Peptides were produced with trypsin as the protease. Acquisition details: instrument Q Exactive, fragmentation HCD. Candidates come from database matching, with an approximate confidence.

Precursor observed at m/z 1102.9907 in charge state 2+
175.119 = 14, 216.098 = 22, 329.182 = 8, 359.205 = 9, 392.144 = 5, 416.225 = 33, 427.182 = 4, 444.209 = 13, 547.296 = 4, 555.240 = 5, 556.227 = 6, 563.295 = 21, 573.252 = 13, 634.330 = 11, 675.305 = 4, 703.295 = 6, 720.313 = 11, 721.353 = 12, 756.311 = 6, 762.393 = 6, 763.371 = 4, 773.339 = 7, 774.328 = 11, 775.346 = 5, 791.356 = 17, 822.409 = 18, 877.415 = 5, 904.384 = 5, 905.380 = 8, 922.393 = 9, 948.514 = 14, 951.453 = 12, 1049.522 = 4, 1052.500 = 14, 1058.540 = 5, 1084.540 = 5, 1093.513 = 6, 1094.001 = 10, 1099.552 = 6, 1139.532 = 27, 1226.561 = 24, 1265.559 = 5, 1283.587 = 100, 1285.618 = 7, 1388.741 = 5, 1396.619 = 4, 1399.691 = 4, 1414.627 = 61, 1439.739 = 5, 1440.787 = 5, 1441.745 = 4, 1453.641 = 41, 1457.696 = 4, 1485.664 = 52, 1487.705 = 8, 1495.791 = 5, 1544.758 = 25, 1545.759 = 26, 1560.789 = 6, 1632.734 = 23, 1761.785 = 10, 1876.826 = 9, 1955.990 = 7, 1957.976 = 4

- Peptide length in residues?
  21 residues long.

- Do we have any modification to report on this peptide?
  No, none.

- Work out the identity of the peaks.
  {"y1": 175.119, "b2": 216.098, "b3": 329.182, "y3": 359.205, "internal DEF": 392.144, "y4": 416.225, "b4-NH3": 427.182, "b4": 444.209, "b5-H2O": 555.240, "b5-NH3": 556.227, "y5": 563.295, "b5": 573.252, "y6": 634.330, "b6-NH3": 703.295, "b6": 720.313, "a7": 763.371, "b7-H2O": 773.339, "b7-NH3": 774.328, "b7": 791.356, "y8": 822.409, "b8-H2O": 904.384, "b8": 922.393, "y9": 951.453, "y10": 1052.500, "y11": 1139.532, "y12": 1226.561, "y13": 1283.587, "y14-H2O": 1396.619, "y14": 1414.627, "y15": 1485.664, "y16": 1632.734, "y17": 1761.785}

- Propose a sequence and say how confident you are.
  TNLDEFAMGSSTETSAFGPSR - 0.99

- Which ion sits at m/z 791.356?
  Ion: b7. m/z: 791.356. Corresponds to the first 7 residues (TNLDEFA), charge 1+.